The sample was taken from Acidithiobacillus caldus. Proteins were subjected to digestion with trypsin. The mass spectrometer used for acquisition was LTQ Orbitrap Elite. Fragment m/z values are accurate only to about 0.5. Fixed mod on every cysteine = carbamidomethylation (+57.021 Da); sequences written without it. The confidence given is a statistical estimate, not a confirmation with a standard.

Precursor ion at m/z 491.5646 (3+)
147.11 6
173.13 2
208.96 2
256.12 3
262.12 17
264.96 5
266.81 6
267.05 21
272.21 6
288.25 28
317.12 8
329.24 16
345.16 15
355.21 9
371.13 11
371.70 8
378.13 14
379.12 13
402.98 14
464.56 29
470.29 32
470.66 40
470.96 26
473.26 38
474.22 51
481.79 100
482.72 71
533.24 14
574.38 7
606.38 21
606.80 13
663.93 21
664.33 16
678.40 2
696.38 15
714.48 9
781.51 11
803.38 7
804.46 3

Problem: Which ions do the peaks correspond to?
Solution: y1 = 147.11, y2 = 262.12, b4 2+ = 266.81, y7 2+ = 371.13, b8 2+ = 470.66, y5 = 533.24, b11 2+ = 606.38, b7 = 803.38, b7 iso1 = 804.46

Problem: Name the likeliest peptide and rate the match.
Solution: M(+15.99)VREAEAHAAEDK, probability 99%

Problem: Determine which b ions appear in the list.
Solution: b4, b7, b8 and b11.

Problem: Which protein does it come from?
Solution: Chaperone protein DnaK (dnaK, A0A1E7YMD0), residues 515 to 527.

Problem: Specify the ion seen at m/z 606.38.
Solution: What appears at m/z 606.38 is b11 2+, namely the first 11 residues (MVREAEAHAAE), charge 2+.